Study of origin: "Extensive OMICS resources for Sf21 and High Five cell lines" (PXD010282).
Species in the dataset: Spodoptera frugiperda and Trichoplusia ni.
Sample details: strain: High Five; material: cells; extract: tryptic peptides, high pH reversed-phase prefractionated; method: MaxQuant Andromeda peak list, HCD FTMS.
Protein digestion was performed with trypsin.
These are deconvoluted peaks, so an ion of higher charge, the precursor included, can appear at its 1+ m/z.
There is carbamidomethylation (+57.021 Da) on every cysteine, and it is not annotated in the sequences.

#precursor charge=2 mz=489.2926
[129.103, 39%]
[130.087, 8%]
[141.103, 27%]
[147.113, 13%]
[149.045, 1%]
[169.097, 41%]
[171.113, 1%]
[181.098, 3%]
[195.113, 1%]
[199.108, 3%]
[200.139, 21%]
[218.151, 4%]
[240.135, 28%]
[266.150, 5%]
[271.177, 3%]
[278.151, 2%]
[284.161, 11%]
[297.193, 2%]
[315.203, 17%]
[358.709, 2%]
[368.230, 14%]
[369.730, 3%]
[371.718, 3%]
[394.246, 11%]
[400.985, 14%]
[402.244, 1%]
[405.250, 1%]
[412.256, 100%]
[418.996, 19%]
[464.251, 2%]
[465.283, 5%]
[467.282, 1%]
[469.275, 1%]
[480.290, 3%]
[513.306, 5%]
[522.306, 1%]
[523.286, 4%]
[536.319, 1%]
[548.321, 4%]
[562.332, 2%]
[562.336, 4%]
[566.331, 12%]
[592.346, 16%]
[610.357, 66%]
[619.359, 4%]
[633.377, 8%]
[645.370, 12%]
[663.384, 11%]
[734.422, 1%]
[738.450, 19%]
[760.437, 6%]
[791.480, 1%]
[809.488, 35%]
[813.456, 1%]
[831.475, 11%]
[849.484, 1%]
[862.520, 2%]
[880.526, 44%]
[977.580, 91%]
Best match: PAAKPTPPAK
Posterior probability: 99%
Calculated mass: 976.5706 Da
Intensity explained: 90%
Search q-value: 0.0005
Source protein: Microtubule-associated protein 1A-like (LOC113508695, A0A7E5X2Y6)
Residues: 1581-1590
Taxon: Trichoplusia ni
Observed mass: 976.571 Da
Peptide ends: one end was not made by the enzyme
What each peak is: y1-H2O at 129.10 | y1-NH3 at 130.09 | a2 at 141.10 | y1 at 147.11 | b2 at 169.10 | internal PT-CO at 171.11 | internal PT-H2O at 181.10 | internal PP at 195.11 | internal PT at 199.11 | y2-H2O at 200.14 | y2 at 218.15 | b3 at 240.14 | internal PPA at 266.15 | internal AAK at 271.18 | y3-H2O at 297.19 | y3 at 315.20 | b4 at 368.23 | y7++ at 369.73 | b8-H2O++ at 371.72 | y4-H2O at 394.25 | y8++ at 405.25 | y4 at 412.26 | internal PTPPA at 464.25 | b5 at 465.28 | prec-H2O++ at 480.29 | y5 at 513.31 | b6-H2O at 548.32 | b6 at 566.33 | y6-H2O at 592.35 | y6 at 610.36 | b7-H2O at 645.37 | b7 at 663.38 | y7 at 738.45 | b8 at 760.44 | y8-H2O at 791.48 | y8 at 809.49 | b9-H2O at 813.46 | b9 at 831.48 | y9-H2O at 862.52 | y9 at 880.53 | prec at 977.58